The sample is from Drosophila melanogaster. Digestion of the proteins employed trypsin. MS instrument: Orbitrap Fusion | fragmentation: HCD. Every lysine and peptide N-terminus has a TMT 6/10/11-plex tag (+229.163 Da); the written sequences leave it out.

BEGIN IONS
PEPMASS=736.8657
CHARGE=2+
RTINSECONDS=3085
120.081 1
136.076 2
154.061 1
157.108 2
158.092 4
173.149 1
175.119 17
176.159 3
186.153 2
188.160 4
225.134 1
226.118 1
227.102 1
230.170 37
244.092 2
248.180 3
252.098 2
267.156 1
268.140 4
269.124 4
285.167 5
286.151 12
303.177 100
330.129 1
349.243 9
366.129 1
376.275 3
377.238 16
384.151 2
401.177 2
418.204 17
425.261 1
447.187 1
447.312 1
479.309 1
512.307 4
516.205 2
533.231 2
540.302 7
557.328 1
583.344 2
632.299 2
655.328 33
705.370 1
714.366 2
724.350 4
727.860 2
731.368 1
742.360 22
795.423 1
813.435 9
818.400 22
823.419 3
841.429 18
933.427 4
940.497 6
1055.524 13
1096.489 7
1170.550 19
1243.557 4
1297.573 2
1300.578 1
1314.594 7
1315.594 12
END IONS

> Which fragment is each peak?
y1 = 175.12, y2 = 303.18, y3 = 418.20, y4 = 533.23, y5 = 632.30, y6 = 731.37, y7 = 818.40, y8 = 933.43, y9 = 1096.49, b1 = 377.24, b2 = 540.30, b3 = 655.33, b4 = 742.36, b5 = 841.43, b6 = 940.50, b7 = 1055.52, b8 = 1170.55, y1-H2O = 157.11, y1-NH3 = 158.09, y2-H2O = 285.17, y2-NH3 = 286.15, y3-NH3 = 401.18, y4-NH3 = 516.21, b4-H2O = 724.35, b5-H2O = 823.42, a1 = 349.24, a2 = 512.31, a4 = 714.37, a5 = 813.44, precursor-H2O^2 = 727.86, DQ internal = 244.09, VDD internal = 330.13, YDS internal = 366.13, imm. F = 120.08, imm. Y = 136.08, intact tag = 230.17

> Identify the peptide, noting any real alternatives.
FYDSVVDDQR
Probability: 99%

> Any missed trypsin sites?
The peptide contains none.

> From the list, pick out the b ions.
b1, b2, b3, b4, b5, b6, b7 and b8.